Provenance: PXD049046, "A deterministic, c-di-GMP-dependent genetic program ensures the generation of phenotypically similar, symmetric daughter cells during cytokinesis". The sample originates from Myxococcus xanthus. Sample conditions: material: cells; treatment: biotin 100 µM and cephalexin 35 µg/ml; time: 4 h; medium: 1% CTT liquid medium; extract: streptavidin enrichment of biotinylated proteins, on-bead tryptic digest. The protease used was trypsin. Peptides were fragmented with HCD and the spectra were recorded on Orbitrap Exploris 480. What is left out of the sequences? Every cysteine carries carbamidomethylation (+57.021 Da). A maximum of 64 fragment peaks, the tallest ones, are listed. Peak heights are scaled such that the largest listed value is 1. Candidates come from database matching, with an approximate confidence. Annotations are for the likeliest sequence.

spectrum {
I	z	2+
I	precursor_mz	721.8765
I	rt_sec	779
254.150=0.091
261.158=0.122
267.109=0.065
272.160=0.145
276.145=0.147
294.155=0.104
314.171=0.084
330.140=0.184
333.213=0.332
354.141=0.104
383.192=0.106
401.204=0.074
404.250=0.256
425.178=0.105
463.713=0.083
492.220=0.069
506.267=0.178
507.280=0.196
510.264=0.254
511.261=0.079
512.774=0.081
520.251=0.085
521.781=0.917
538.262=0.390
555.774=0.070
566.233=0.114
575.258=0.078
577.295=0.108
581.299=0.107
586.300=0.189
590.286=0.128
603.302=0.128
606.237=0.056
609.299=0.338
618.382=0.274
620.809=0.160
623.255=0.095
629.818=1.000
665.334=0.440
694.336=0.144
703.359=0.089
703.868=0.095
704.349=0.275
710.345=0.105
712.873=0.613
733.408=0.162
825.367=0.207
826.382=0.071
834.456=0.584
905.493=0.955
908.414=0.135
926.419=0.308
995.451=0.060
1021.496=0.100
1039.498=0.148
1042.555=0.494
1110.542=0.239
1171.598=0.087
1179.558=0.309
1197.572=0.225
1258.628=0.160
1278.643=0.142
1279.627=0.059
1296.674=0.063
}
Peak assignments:
y3+	333.21
y4+	404.25
y6+	618.38
y7+	733.41
y8+	834.46
y9+	905.49
y10+	1042.56
y10++	521.78
y11+	1171.60
y11++	586.30
y12+	1258.63
y12++	629.82
y13++	665.33
b3+	272.16
b4+	401.20
b5+	538.26
b6+	609.30
b7+	710.35
b8+	825.37
b9+	926.42
b9++	463.71
b10+	1039.50
b10++	520.25
b11+	1110.54
b11++	555.77
b12+	1197.57
y10-H2O++	512.77
y11-H2O++	577.30
y12-H2O++	620.81
b3-H2O+	254.15
b4-H2O+	383.19
b9-H2O+	908.41
b10-H2O+	1021.50
b12-H2O+	1179.56
b12-H2O++	590.29
b13-H2O+	1278.64
a5+	510.26
a6+	581.30
precursor-H2O++	712.87
internal EH	267.11
internal SEH	354.14
internal ASEH	425.18
Ranked matches:
1) LASEHATDTIASVK (0.99)
Modifications: none; Chemical formula: C61H103N17O23; Mass error: -2.0 ppm; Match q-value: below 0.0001; Protein's organism: Myxococcus xanthus; Measured neutral mass: 1441.738 Da; Residues whose order the peaks leave open: V13-K14